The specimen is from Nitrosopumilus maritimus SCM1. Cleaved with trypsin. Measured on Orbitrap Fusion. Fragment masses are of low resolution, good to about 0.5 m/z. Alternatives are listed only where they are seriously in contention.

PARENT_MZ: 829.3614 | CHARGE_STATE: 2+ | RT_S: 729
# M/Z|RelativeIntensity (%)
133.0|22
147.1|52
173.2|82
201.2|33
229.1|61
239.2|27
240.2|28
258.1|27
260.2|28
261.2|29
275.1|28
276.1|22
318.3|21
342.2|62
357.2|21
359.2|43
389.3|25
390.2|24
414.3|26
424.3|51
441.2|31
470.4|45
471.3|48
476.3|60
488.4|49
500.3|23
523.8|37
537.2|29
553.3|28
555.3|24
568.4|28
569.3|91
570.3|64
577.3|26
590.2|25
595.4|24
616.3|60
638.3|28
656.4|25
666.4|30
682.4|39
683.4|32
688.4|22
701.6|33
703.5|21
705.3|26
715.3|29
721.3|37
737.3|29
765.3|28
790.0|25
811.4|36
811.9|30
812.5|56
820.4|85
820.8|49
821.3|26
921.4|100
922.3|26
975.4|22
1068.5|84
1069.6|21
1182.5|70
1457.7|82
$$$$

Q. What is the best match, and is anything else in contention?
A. SIDC[+57.0215]NFTDQTSQNK (99%)

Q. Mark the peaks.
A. y(1) (147.1); a(2) (173.2); b(2) (201.2); y(2) (261.2); y(3) (389.3); y(4) (476.3); y(5) (577.3); b(5) (590.2); y(6)-NH3 (688.4); y(6) (705.3); b(6) (737.3); y(8) (921.4); y(8) M+1 (922.3); y(9) (1068.5); y(9) M+1 (1069.6); y(10) or b(10) (1182.5); y(12) (1457.7)

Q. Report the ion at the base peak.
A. m/z 921.4 is assigned as y(8), that is, the last 8 residues (TDQTSQNK), charge 1+.

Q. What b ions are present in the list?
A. b2, b5 and b6.

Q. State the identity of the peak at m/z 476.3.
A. The signal at m/z 476.3 is annotated y(4): the last 4 residues (SQNK), charge 1+.